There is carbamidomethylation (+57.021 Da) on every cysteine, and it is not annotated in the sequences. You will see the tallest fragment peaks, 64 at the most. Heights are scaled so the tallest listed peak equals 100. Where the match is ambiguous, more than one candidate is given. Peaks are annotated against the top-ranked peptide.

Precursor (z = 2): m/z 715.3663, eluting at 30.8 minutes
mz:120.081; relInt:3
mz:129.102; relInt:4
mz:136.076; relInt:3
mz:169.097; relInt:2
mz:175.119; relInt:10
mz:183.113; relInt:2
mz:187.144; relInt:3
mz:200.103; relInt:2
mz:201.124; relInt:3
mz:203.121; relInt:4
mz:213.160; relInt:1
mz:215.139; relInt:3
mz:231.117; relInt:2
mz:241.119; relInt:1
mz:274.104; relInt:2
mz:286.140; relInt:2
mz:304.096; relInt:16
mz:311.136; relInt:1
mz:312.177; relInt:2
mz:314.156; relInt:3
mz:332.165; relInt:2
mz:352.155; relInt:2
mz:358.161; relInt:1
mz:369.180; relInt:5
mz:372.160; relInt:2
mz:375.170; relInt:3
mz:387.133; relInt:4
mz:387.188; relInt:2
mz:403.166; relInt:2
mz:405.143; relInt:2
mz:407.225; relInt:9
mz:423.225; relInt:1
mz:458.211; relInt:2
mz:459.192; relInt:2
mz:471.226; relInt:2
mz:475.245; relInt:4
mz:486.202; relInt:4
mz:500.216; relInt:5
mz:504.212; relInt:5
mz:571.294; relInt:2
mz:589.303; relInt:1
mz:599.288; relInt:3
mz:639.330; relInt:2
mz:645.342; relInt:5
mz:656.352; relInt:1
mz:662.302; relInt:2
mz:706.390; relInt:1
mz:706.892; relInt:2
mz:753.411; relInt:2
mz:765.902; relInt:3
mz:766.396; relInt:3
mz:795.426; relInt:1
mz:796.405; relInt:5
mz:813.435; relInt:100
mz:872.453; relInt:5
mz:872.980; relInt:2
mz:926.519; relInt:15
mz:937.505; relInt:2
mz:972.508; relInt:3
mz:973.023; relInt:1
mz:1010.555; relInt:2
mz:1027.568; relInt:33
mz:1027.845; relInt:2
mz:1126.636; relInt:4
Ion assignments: 136.076 imm Y | 169.097 int(PA) | 175.119 y1 | 183.113 int(VT-H2O) | 187.144 int(TL-CO) | 201.124 int(VT) | 203.121 int(MV-CO) | 215.139 int(TL) | 231.117 int(MV) | 304.096 b3 | 312.177 y2 | 314.156 int(MVT-H2O) | 332.165 int(MVT) | 375.170 a4 | 403.166 b4 | 407.225 y7++ | 458.211 y3-NH3 | 475.245 y3 | 486.202 b5-H2O | 504.212 b5 | 571.294 y4-NH3 | 599.288 b6-H2O | 645.342 y5 | 796.405 y7-NH3 | 813.435 y7 | 926.519 y8 | 1027.568 y9 | 1126.636 y10
First choice: GDMVTLPAGIYHR
Estimated confidence: 0.99
Chemical formula: C63H100N18O18S
Backbone bonds with an ion: 8 of 12
Neutral mass: 1428.718 Da
Stretches of unproven order: G1-M3, P7-A8, G9-I10

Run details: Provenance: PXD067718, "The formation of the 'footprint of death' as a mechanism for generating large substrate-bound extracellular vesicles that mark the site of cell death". The material is from Homo sapiens. Protease for the digest: trypsin. For these measurements the instrument was Orbitrap Eclipse and fragmentation was done by HCD.